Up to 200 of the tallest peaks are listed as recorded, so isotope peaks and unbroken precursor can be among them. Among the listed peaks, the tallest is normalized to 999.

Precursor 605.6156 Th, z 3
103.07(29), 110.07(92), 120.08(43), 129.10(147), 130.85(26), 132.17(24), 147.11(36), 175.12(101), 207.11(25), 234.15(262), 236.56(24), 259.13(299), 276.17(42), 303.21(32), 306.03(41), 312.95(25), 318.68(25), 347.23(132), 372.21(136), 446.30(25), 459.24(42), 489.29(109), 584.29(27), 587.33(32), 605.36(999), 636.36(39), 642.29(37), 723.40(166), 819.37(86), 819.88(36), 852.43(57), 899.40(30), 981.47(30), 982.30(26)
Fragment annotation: 175.12 y1; 303.21 y2; 489.29 y3; 636.36 y4; 318.68 y4^2; 723.40 y5; 852.43 y6; 981.47 y7; 899.40 b7-CH4SO; 120.08 immonium F
Candidate sequences:
1. IM[Oxidation]REC[Carbamidomethyl]QEESFWKR 0.99
Mods: oxidation on M2 and carbamidomethylation on C5 | Chemical formula: C77H119N23O24S2 | Calculated mass: 1813.8240 Da | Matched intensity: 19% | Backbone bonds with an ion: 7 of 12 | Source protein: OCIA domain-containing protein 2 (OCIAD2, Q56VL3)

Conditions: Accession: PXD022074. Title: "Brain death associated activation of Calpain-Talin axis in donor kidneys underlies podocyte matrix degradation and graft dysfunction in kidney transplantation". This sample is of Homo sapiens origin. Experimental condition: run type: fraction series; material: kidney cortex biopsy, pooled; fraction: gel slice 22. Protease used: trypsin. MS used: Q Exactive HF.